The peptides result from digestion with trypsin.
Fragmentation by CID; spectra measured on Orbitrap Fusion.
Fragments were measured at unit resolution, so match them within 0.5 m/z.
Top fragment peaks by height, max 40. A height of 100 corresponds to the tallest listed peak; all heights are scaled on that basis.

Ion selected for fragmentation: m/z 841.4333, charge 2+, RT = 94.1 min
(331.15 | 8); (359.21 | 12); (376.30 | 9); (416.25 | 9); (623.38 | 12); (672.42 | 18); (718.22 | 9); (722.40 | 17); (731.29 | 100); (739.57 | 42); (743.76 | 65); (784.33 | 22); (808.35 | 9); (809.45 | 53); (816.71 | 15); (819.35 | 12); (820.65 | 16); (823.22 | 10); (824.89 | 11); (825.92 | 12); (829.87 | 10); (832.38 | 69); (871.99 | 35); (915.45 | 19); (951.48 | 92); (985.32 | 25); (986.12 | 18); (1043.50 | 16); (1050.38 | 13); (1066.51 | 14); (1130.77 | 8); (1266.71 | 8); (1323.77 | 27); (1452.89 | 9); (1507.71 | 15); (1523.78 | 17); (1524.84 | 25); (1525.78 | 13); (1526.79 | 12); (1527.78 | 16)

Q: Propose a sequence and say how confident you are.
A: (tmt)-EGSLDLAQSTFER
Conf.: secure, 99%

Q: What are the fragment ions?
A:
* 331.15 = a1
* 359.21 = b1
* 416.25 = b2
* 731.29 = b5
* 832.38 = precursor-H2O++
* 915.45 = b7
* 951.48 = y8
* 1043.50 = b8
* 1066.51 = y9
* 1266.71 = y11
* 1323.77 = y12
* 1507.71 = b12

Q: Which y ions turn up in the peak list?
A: y8, y9, y11 and y12.

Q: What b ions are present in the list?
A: b1, b2, b5, b7, b8 and b12.

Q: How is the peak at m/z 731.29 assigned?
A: The identity of the m/z 731.29 peak is b5: the first 5 residues (EGSLD), charge 1+.

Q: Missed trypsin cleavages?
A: Missed cleavages: none.